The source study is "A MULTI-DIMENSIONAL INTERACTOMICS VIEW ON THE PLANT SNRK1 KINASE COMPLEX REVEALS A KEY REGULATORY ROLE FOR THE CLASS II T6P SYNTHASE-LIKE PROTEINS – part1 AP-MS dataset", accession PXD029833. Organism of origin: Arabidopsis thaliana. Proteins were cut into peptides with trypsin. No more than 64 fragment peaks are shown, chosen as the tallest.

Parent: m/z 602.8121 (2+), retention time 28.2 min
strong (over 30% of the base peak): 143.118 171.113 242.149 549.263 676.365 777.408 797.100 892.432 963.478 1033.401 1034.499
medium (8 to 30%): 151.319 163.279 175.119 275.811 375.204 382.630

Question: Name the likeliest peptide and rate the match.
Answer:
- GLAADTTTEGLR - 0.99

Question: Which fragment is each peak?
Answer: a2 at 143.118, b2 at 171.113, y1 at 175.119, b3 at 242.149, y6 at 676.365, y7 at 777.408, y8 at 892.432, y9 at 963.478, y10 at 1034.499

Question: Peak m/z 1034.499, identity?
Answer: The ion y10 gives the peak at m/z 1034.499; it corresponds to the last 10 residues (AADTTTEGLR), charge 1+.